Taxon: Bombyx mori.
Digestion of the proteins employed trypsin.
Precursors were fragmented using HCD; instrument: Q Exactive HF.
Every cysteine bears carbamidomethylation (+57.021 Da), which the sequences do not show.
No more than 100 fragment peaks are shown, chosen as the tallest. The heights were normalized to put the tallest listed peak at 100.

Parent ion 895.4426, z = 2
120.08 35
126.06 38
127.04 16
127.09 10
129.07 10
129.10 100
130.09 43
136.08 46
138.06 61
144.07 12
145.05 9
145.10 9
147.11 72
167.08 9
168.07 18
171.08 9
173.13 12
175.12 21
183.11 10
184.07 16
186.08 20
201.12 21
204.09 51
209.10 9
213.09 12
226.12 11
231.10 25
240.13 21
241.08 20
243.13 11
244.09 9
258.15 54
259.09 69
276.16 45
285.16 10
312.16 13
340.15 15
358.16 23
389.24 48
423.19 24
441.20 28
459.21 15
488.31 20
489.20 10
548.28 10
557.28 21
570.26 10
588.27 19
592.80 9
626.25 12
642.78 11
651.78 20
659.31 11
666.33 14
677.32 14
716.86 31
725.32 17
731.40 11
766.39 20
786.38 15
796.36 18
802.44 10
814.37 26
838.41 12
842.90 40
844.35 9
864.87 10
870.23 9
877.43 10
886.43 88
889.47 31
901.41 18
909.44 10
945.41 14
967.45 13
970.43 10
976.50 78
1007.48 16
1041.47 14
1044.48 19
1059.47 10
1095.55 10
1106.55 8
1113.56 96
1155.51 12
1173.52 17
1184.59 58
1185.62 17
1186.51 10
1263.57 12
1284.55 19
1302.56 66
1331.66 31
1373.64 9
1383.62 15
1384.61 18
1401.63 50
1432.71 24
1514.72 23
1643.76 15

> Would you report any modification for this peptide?
No, none.

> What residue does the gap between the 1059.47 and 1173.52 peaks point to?
Observed 114.05, residue mass 114.04, matched to asparagine (N).

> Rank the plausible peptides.
1. EEVTFAHSSANEVLEK - confident

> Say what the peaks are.
y1-H2O at 129.10, y10 at 1113.56, precursor-H2O^2 at 886.43, y9 at 976.50, y1 at 147.11, b2 at 259.09, b12 at 1302.56, y11 at 1184.59, y2-H2O at 258.15, b13 at 1401.63, y3 at 389.24, y2 at 276.16, y1-NH3 at 130.09, F immonium at 120.08, y12 at 1331.66, y13^2 at 716.86, b4-H2O at 441.20, b7 at 814.37, a2 at 231.10, y13 at 1432.71, b14 at 1514.72, b3 at 358.16, y10^2 at 557.28, int(VT) at 201.12, y14^2 at 766.39, b2-H2O at 241.08, y4 at 488.31, b12^2 at 651.78, b5-H2O at 588.27, b12-H2O at 1284.55, b13-NH3 at 1384.61, b7-H2O at 796.36, b8 at 901.41, b11 at 1173.52, b13-H2O at 1383.62, b15 at 1643.76, a7 at 786.38, b3-H2O at 340.15, b4 at 459.21, b6 at 677.32, b10-H2O at 1041.47, y12^2 at 666.33, b11-H2O at 1155.51, int(VT-CO) at 173.13, b12-H2O^2 at 642.78, b6-H2O at 659.31, y6 at 731.40, int(LE) at 243.13, b9-H2O at 970.43, b10 at 1059.47, y7 at 802.44, y10-H2O^2 at 548.28, y10-H2O at 1095.55, int(VT-H2O) at 183.11, y11^2 at 592.80, int(NE) at 244.09, int(AH) at 209.10, a13 at 1373.64

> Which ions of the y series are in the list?
y1, y2, y3, y4, y6, y7, y9, y10, y11, y12, y13 and y14.

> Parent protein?
Protein disulfide-isomerase (erp57, Q587N3), residues 177 to 192.

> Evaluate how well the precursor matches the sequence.
+9.8 ppm, based on a calculated m/z of 895.4338.

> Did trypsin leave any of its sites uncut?
There are none.